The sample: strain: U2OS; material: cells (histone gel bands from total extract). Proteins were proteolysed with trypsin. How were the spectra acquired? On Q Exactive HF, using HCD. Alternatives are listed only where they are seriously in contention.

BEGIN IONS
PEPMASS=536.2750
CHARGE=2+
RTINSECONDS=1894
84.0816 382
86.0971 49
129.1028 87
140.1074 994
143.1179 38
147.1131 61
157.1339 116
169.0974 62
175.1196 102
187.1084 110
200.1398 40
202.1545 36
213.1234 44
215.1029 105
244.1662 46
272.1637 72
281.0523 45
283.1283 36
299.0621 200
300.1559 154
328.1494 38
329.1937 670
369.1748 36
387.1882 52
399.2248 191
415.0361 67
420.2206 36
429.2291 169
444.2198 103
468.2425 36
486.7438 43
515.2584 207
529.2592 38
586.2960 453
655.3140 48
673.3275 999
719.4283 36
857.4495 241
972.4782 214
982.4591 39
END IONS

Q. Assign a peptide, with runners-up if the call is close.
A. {"VDK(prop)SAADGPR": 0.90}

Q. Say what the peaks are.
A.
175.1196,y(1)
187.1084,a(2)
215.1029,b(2)
244.1662,internal-K(prop)S-28
272.1637,internal-K(prop)S
300.1559,internal-DK(prop)
329.1937,y(3)
369.1748,internal-DK(prop)S-18
387.1882,internal-DK(prop)S
399.2248,b(3)
420.2206,y(8)-18^2
429.2291,y(8)^2
444.2198,y(4)
468.2425,b(4)-18
486.7438,y(9)^2
515.2584,y(5)
586.2960,y(6)
655.3140,y(7)-18
673.3275,y(7)
857.4495,y(8)
972.4782,y(9)

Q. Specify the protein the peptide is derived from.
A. Phenylalanine--tRNA ligase alpha subunit (FARSA, Q9Y285), residues 115 to 124.

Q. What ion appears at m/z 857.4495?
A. The m/z 857.4495 peak is y(8), meaning the last 8 residues (KSAADGPR), charge 1+.